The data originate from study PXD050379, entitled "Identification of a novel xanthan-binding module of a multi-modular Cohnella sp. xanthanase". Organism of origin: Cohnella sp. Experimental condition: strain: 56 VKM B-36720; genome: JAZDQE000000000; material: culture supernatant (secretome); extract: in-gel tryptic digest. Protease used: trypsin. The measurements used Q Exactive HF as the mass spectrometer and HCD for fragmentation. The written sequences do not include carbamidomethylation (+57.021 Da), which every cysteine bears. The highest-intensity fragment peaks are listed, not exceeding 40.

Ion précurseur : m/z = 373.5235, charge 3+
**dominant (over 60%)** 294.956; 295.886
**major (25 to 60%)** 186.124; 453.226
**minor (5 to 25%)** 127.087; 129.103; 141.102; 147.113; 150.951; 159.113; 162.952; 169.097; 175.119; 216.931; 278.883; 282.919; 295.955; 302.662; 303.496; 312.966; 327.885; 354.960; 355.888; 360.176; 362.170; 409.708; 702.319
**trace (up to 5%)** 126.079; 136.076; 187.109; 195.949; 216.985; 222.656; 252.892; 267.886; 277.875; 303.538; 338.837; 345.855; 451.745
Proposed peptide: NVSVDESGRR
Est. probability: 0.99
Modifications: none | Calculated mass: 1117.5476 Da | Intensity explained: 25% | Backbone bonds with an ion: 5 of 9 | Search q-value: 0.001 | Source protein: Flotillin family protein (KB449_15910, A0ABT6TI35) | Residues: 49-58 | Neutral mass: 1117.549 Da
Fragment ions: 453.226 (y8^2); 186.124 (a2); 302.662 (y5^2); 360.176 (y6^2); 175.119 (y1); 409.708 (y7^2); 702.319 (y6-NH3)